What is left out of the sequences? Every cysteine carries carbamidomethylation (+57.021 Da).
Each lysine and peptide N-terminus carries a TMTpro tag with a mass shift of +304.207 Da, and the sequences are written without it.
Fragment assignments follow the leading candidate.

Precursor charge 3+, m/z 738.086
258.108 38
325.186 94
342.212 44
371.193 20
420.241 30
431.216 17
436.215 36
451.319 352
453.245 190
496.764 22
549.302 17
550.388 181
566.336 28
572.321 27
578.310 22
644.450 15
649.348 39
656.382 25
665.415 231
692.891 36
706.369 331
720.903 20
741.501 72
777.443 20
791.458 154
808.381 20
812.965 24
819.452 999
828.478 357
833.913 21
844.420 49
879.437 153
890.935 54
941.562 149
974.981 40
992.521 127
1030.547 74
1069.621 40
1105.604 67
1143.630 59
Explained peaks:
b6 819.452
y4 828.478
y1 451.319
b5 706.369
y3 665.415
internal-PNLQ 453.245
y2 550.388
a6 791.458
y5 941.562
internal-IPN 325.186
b8 1030.547
b9 1143.630
y6 1069.621
b4 649.348
b1 420.241
b3 578.310
Likeliest peptide: DGTAGIPNLQLYDVK
Probability: 99%
PTMs: only the fixed ones | Formula: C87[13C]14H164N20[15N]4O30 | Share of listed intensity explained: 77% | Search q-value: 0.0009 | Protein: Eukaryotic translation initiation factor 2A (EIF2A, Q9BY44) | Observed mass: 2211.236 Da

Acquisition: Material from Homo sapiens was analysed. The sample: run type: fraction series; extract: whole proteome (no phospho-enrichment); tmt channels: vehicle (DMSO) or ALK inhibitor (AL1), monoculture or coculture with fibroblasts, 4 replicates each; fraction: 16. The protease used was trypsin. These spectra were measured on Q Exactive.